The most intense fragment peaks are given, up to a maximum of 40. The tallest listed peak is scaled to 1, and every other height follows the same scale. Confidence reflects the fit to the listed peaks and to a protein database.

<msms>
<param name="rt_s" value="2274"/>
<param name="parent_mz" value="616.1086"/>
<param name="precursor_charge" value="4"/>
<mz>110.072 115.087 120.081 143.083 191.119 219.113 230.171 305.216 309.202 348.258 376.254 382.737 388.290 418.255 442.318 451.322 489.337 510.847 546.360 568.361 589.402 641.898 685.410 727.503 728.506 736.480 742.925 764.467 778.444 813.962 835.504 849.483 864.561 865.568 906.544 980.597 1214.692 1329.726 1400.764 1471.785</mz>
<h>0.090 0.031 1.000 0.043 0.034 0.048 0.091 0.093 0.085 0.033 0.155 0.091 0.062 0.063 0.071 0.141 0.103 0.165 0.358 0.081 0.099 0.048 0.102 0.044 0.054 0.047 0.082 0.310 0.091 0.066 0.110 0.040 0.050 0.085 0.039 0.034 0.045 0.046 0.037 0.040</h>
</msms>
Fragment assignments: Imm-H 110.07, int AA-CO 115.09, Imm-F 120.08, int AA 143.08, int AF-CO 191.12, int AF 219.11, intact tag 305.22, a1 348.26, b1 376.25, y2++ 442.32, y1 451.32, b2 489.34, y3++ 510.85, b3 546.36, y4++ 568.36, y5++ 641.90, y6++ 685.41, y7++ 742.93, b5 764.47, y8++ 778.44, y9++ 813.96, b6 835.50, y10++ 849.48, b7 906.54
Possible identities:
1. (tmtpro)-AIGAFAAADSFDHK(tmtpro)K(tmtpro), 99%
Molecular formula: C94[13C]21H180N22[15N]6O30 | Precursor mass error: +4.3 ppm | Bonds covered: 13 of 14 | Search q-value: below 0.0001 | Source protein: Parvalbumin alpha (Pvalb, P32848) | Observed mass: 2460.405 Da | Stretches of unproven order: A4-F5

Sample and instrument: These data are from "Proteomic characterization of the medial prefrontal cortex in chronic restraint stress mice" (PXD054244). The sample material stems from Mus musculus. Peptides were produced with trypsin as the protease. The peptides were measured on Orbitrap Fusion Lumos.